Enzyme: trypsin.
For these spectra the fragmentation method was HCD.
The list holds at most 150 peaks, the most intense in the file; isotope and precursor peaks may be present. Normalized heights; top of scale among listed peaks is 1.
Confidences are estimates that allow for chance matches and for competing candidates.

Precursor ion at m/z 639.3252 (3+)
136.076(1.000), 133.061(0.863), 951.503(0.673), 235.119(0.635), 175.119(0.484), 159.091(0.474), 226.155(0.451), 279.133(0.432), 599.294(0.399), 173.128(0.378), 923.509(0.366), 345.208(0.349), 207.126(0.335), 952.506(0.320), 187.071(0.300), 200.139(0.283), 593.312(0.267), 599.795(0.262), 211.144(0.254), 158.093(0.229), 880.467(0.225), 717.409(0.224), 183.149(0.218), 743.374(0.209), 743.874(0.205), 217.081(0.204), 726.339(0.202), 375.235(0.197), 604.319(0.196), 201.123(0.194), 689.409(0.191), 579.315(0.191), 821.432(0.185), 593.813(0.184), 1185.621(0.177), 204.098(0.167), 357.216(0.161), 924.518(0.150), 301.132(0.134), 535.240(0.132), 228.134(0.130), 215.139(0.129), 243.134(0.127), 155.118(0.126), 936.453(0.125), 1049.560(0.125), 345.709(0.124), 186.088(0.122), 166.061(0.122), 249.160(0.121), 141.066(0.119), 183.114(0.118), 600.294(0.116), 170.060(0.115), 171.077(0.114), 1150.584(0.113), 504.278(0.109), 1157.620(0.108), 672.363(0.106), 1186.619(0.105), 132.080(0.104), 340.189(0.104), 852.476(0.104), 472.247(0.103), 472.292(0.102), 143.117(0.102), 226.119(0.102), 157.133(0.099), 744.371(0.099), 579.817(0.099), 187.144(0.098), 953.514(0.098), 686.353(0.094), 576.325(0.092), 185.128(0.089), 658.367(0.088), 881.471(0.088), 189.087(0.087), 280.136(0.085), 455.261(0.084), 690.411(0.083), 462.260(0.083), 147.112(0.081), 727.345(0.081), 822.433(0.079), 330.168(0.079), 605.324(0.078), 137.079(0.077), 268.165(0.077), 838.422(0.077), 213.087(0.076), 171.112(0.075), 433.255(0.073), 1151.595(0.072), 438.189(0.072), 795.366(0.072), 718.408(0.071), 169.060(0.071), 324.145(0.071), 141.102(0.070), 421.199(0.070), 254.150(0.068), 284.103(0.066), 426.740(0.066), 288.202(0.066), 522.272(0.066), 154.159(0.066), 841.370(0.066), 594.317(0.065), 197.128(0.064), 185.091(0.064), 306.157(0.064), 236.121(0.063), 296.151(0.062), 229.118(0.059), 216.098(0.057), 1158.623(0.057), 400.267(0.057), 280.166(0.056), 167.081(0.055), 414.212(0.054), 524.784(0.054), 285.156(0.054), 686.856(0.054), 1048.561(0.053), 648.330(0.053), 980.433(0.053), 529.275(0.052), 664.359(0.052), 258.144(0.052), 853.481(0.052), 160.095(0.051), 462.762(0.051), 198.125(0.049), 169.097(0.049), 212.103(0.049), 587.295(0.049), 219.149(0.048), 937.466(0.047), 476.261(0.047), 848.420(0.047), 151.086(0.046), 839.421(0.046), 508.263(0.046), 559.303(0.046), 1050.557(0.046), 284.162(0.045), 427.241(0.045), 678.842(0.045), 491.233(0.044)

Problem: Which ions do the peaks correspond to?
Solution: 133.061 y1, 204.098 y2, 433.255 b3, 604.319 b5, 717.409 b6, 880.467 b7, 951.503 b8, 476.261 b8 2+, 1048.561 b9, 524.784 b9 2+, 1185.621 b10, 593.312 b10 2+, 686.353 b11 2+, 743.374 b12 2+, 186.088 y2-H2O, 187.071 y2-NH3, 587.295 b5-NH3, 848.420 b14-NH3 2+, 249.160 a2, 576.325 a5, 689.409 a6, 852.476 a7, 923.509 a8, 1157.620 a10, 285.156 internal NGI, 306.157 internal APH, 414.212 internal WNI, 421.199 internal PHW, 438.189 internal HWN, 491.233 internal YRNG, 535.240 internal PHWN, 648.330 internal PHWNI, 136.076 imm Y, 159.091 imm W, 137.079 imm Y 13C, 160.095 imm W 13C, 593.813 b10 2+ 13C, 594.317 b10 2+ 13C2, 605.324 b5 13C, 686.856 b11 2+ 13C, 690.411 a6 13C, 718.408 b6 13C, 743.874 b12 2+ 13C, 744.371 b12 2+ 13C2, 853.481 a7 13C, 881.471 b7 13C, 924.518 a8 13C, 952.506 b8 13C, 953.514 b8 13C2, 1158.623 a10 13C, 1186.619 b10 13C

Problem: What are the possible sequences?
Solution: LYRNGIYAPHWNINAN
How sure: very strong

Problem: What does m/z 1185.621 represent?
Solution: The peak at m/z 1185.621 belongs to b10, i.e. the first 10 residues (LYRNGIYAPH), charge 1+.

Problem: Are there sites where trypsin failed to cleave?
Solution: It contains 1, located after R3.

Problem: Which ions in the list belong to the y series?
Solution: y1 and y2.

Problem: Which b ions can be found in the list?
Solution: b3, b5, b6, b7, b8, b9, b10, b11 and b12.